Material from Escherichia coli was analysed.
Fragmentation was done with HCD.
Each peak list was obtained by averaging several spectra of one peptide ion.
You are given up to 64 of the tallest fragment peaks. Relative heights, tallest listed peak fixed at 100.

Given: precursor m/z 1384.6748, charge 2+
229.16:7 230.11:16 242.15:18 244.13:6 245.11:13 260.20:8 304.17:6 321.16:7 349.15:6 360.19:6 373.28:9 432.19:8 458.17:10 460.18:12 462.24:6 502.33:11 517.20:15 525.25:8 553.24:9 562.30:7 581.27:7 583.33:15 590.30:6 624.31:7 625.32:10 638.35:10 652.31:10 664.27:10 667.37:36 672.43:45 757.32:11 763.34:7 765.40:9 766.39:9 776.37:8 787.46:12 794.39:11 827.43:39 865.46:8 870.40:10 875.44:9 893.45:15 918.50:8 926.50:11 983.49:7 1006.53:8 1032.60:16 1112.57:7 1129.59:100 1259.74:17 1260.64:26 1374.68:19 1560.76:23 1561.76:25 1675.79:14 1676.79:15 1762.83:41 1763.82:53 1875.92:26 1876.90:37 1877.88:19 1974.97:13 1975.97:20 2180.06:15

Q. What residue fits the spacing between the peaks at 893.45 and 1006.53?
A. Between the peaks lies a gap of 113.08, matching leucine or isoleucine (L/I), for which the residue mass is 113.08.

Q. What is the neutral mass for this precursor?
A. From (m/z − 1.00728) × 2 we get 2767.335 Da.

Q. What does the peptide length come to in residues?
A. Length: 25 residues.

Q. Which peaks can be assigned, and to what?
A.
- y_2, 260.20
- y_3, 373.28
- y_4, 502.33
- y_6, 672.43
- y_7, 787.46
- y_8, 918.50
- y_10, 1129.59
- y_11, 1260.64
- y_12, 1374.68
- y_13, 1560.76
- y_14, 1675.79
- y_15, 1762.83
- y_16, 1875.92
- y_17, 1974.97
- b_2, 242.15
- b_6, 590.30
- b_8, 794.39
- b_9, 893.45
- b_10, 1006.53
- y_10-NH3, 1112.57
- b_8-H2O, 776.37
- b_9-H2O, 875.44
- a_6, 562.30
- a_8, 766.39
- a_9, 865.46
- int. GFV, 304.17
- int. AGGY, 349.15
- int. PNMD, 458.17
- y_13 M+1, 1561.76
- y_14 M+1, 1676.79
- y_15 M+1, 1763.82
- y_16 M+1, 1876.90
- y_16 M+2, 1877.88
- y_17 M+1, 1975.97

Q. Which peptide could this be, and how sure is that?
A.
- LQAGGYGFVISDWNMPNMDGLELLK | 99%

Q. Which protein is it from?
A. Chemotaxis protein CheY (cheY, P0AE67), residues 46 to 70.